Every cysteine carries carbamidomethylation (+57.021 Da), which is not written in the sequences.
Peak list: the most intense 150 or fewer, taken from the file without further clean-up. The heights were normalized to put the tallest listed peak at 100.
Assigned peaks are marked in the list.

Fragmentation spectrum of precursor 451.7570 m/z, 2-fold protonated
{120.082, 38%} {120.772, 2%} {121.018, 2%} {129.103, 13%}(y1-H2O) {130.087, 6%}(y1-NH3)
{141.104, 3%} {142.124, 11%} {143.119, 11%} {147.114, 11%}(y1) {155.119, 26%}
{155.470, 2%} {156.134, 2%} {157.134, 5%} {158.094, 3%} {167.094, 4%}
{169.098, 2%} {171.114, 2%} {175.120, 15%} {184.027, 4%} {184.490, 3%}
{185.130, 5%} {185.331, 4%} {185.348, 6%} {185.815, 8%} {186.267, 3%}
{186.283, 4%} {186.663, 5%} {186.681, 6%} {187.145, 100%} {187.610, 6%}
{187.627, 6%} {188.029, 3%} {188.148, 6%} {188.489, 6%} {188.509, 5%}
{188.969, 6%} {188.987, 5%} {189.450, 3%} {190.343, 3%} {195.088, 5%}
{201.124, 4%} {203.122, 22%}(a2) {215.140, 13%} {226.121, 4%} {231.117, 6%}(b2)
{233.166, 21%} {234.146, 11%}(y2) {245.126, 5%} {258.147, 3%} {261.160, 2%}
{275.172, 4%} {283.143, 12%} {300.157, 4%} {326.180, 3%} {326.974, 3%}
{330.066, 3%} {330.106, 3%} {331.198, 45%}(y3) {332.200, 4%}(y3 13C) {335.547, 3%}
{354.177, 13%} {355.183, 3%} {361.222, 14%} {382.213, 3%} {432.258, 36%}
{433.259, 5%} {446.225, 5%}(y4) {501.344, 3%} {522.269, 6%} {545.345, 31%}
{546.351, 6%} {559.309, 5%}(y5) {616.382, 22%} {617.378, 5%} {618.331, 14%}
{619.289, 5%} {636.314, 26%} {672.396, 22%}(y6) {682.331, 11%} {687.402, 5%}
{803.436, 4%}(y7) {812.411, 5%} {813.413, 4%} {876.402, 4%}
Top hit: VMILDPSK
Conf.: confident
Modifications: none
Chemical formula: C40H71N9O12S
Precursor mass error: +5.7 ppm
Stretches of unproven order: none

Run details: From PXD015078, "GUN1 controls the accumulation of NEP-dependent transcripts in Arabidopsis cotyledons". Material from Arabidopsis thaliana was analysed. Experimental condition: strain: Col-0; genotype: wild type; material: seedlings (cotyledons); treatment: lincomycin; time: 6 days after sowing; extract: soluble protein fraction. Protein cleavage by trypsin. Analysis was carried out on Q Exactive.